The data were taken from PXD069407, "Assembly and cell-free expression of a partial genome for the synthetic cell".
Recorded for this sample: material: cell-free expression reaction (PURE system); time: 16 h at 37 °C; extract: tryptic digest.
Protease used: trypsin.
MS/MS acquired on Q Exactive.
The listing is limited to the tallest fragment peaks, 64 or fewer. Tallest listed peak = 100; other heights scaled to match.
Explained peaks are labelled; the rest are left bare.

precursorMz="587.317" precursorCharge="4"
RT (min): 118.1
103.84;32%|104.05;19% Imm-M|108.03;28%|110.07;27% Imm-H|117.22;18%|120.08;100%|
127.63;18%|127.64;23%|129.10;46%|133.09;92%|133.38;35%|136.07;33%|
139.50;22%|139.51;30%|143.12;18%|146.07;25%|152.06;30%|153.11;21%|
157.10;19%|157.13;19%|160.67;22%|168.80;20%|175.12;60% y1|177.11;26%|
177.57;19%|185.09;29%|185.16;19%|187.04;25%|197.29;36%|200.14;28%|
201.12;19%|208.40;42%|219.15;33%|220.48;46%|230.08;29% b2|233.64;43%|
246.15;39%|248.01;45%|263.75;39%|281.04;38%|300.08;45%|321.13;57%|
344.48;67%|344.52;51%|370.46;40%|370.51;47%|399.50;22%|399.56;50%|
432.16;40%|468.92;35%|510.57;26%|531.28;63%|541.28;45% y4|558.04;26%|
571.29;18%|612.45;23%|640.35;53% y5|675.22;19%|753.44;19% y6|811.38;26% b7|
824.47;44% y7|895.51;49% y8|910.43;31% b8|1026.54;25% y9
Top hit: NN(deam)IAHM(ox)LVLPSLMAAIVTQHR, 50%; alternatively N(deam)NIAHM(ox)LVLPSLMAAIVTQHR, 45%
The fragments leave the site open.
From protein: Glycerol-3-phosphate acyltransferase (plsB, P58130)
Residues: 611-631
Precursor neutral mass: 2345.239 Da